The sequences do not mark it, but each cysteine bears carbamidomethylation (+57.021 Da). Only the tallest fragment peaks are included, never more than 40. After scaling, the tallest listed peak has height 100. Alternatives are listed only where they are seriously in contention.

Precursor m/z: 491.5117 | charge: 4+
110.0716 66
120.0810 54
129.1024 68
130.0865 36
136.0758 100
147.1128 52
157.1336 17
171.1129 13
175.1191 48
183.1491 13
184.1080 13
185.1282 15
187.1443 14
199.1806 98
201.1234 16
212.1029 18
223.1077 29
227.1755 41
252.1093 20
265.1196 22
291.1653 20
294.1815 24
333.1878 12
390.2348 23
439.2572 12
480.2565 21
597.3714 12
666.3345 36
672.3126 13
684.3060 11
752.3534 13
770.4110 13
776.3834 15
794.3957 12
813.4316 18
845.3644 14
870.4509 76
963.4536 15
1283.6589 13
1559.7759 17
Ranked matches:
1. LLLPNHLM[Oxidation]M[Oxidation]NNHIVGSK, 90%
Modified residues: oxidation on M8 and oxidation on M9
Formula: C85H143N25O24S2
Monoisotopic mass: 1962.0179 Da
Intensity explained: 37%
Backbone bonds with an ion: 4 of 16
Measured neutral mass: 1962.018 Da
Assignments: imm(H) (110.07), y(1)-H2O (129.10), y(1)-NH3 (130.09), y(1) (147.11), a(2) (199.18), b(2) (227.18), y(3) (291.17), y(4) (390.23), y(14)-CH4SO (1559.78)

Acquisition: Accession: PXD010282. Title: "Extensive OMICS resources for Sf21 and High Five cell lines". Organisms in this study: Spodoptera frugiperda and Trichoplusia ni. Sample details: strain: Sf21; material: cells; extract: tryptic peptides, high pH reversed-phase prefractionated; method: MaxQuant Andromeda peak list, HCD FTMS. Proteolysis: trypsin. Fragments with a clear isotope pattern were recalculated as singly charged ions.